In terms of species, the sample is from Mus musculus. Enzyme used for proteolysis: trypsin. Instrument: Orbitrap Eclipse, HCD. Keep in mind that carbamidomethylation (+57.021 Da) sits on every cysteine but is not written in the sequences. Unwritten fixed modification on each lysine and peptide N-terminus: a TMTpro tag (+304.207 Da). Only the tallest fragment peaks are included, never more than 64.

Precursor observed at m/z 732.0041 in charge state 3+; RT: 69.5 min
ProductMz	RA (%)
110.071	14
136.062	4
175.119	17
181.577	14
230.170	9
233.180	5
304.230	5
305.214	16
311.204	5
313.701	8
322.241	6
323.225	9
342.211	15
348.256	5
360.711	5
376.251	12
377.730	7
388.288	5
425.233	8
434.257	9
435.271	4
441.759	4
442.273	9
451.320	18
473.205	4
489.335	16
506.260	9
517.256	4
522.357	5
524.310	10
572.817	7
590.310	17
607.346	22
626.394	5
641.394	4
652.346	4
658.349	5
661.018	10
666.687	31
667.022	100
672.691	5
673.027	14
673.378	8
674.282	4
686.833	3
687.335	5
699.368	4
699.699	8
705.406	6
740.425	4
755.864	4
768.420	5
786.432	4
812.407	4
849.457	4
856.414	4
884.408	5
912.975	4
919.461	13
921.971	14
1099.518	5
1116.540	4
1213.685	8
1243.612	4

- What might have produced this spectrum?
  1. ALHGAQT(ph)S(ph)DEERFLR, probability 99%

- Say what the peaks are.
  175.119 y1; 435.271 y3; 360.711 y5++; 849.457 y6; 425.233 y6++; 376.251 b1; 489.335 b2; 626.394 b3; 313.701 b3++; 342.211 b4++; 377.730 b5++; 441.759 b6++; 517.256 y8-H3PO4++; 348.256 a1; 110.071 H immonium; 305.214 tag ion

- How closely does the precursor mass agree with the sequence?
  The mass error is -1.7 ppm, as the calculated m/z is 732.0053.

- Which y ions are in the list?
  y1, y3, y5 and y6.

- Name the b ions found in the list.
  b1, b2, b3, b4, b5 and b6.

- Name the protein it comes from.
  SRA stem-loop-interacting RNA-binding protein, mitochondrial (Slirp, Q9D8T7), residues 98 to 112.